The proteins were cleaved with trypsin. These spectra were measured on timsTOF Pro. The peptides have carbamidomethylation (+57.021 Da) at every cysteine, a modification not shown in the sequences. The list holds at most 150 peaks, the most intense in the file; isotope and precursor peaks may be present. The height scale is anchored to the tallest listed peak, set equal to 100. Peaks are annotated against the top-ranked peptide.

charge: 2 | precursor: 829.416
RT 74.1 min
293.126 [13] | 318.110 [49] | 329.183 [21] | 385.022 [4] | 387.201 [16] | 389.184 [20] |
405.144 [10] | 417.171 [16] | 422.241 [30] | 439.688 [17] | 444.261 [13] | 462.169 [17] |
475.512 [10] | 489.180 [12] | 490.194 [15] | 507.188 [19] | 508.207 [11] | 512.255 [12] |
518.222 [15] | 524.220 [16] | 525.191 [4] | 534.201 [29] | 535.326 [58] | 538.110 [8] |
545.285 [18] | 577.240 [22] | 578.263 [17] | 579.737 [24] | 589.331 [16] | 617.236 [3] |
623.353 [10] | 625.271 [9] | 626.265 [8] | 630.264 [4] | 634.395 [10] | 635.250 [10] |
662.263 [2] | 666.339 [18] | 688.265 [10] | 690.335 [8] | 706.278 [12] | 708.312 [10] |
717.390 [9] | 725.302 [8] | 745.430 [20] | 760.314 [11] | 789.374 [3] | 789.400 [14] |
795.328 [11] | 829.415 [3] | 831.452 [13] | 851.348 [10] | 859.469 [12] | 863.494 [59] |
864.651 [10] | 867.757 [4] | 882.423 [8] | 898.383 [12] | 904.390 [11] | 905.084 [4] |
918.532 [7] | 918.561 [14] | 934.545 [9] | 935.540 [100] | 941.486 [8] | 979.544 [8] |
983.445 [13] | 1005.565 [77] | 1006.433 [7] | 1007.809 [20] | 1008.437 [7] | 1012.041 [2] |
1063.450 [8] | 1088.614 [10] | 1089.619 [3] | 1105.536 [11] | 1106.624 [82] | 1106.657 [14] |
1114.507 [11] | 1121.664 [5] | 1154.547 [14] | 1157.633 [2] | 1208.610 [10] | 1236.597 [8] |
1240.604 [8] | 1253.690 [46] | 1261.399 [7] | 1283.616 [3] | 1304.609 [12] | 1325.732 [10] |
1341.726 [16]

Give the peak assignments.
b3+ (318.11), int. TQV (329.18), b4+ (405.14), y3+ (422.24), b5-H2O+ (534.20), y4+ (535.33), y5+ (634.40), b6-H2O+ (635.25), b7-H2O+ (706.28), y6-NH3+ (745.43), b8+ (795.33), p++ (829.42), y7+ (863.49), y8+ (934.55), y9+ (1005.57), b10-H2O+ (1006.43), y10-H2O+ (1088.61), y10-H2O+ 13C (1089.62), y10+ (1106.62), b12+ (1236.60), y11+ (1253.69)

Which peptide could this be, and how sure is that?
MGESFTAATQVIFQK
Certainty: near certain, 99%

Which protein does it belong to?
Hemoglobin beta embryonic-3 (LOC116044342, A0A8C9Z8B9, Sander lucioperca), residues 119 to 133.

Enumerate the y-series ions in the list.
y3, y4, y5, y7, y8, y9, y10 and y11.

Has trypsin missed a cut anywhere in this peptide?
No.